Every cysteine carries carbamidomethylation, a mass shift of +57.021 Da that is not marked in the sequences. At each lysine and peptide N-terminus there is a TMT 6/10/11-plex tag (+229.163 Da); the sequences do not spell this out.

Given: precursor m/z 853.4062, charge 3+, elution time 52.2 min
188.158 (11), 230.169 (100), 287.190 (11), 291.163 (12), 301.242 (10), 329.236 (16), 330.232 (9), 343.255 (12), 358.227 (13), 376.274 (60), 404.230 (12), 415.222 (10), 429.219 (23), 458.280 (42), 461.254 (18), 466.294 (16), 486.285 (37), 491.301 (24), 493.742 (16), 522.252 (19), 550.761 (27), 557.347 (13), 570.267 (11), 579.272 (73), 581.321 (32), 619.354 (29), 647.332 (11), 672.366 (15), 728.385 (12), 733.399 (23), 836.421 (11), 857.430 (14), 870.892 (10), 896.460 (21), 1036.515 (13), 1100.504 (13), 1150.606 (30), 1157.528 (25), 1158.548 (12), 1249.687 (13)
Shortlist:
1) VHDFEEGGGVAM[Oxidation]GMYNQDK [probable, 95%]
Mods: oxidation on M12; Molecular formula: C104[13C]8H170N26[15N]2O36S2; Monoisotopic mass: 2557.1983 Da; Share of listed intensity explained: 65%; Bonds covered: 14 of 18; Taxon: Mus musculus; Termini: one end was not made by the enzyme; Order taken from the database: V10-M14
Fragment annotation:
tag ion: 230.169
b3^2: 291.163
a1: 301.242
b1: 329.236
y1: 376.274
b5^2: 429.219
b2: 466.294
y2: 491.301
b6^2: 493.742
b7^2: 522.252
b8^2: 550.761
b9-18^2: 570.267
b9^2: 579.272
b3: 581.321
y3: 619.354
b4: 728.385
y4: 733.399
b5: 857.430
y5: 896.460
b8: 1100.504
b9: 1157.528

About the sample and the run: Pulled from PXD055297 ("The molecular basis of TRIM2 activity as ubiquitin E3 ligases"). Species in the dataset: Homo sapiens and Mus musculus. Sample details: method: TMT isobaric labelling, high pH reversed-phase fractionation, nanoLC-MS/MS DDA; fraction: fraction 10. Protein digestion was performed with trypsin. The data were collected using HCD fragmentation.